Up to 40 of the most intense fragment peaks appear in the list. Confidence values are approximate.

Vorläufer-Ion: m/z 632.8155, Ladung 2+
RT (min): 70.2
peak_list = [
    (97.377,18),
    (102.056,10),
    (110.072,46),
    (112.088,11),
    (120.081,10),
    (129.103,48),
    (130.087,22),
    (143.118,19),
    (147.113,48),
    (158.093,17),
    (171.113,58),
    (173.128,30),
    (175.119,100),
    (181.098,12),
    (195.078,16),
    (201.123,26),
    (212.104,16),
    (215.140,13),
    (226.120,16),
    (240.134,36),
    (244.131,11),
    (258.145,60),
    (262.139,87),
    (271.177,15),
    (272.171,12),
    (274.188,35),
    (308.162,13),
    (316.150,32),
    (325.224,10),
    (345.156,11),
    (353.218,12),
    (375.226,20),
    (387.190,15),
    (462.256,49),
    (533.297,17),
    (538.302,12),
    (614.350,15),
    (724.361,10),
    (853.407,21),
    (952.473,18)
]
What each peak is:
* 102.06 = immonium E
* 112.09 = immonium R-NH3
* 158.09 = y1-NH3+
* 175.12 = y1+
* 195.08 = b2-NH3+
* 212.10 = b2+
* 538.30 = y4+
* 724.36 = y6+
* 853.41 = y7+
* 952.47 = y8+
Ranked matches: {"NPTVEADVYTR": "99%"}
Formula: C54H85N15O20
Bond coverage: 6 of 10
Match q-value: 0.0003
From protein: phosphopyruvate hydratase (CHLRE_12g513200v5, A8JH98)
Location: 61-71
Protein's organism: Chlamydomonas reinhardtii
Observed mass: 1263.616 Da
Specificity: one end was not made by the enzyme
Order not fixed by the main ion series: N1-P2, A6-D7, V8-T10

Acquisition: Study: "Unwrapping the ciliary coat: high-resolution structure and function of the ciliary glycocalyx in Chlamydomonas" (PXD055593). The biological source of the sample is Chlamydomonas reinhardtii. The study characterises the ciliary glycocalyx of Chlamydomonas reinhardtii, whose main component is the mucin-like glycoprotein FMG1B, using cryo-EM, cryo-ET and proteomics, and compares wild type with fmg1b and fmg1a-fmg1b mutants. The runs deposited here are in-source CID LC-MS/MS analyses of isolated cilia from the wild-type strain, used to identify N-glycosites of FMG1B. The sample: strain: M32; genotype: wild type; material: isolated cilia. Enzymatic digestion was performed using trypsin. Precursors were fragmented using HCD; instrument: Q Exactive HF.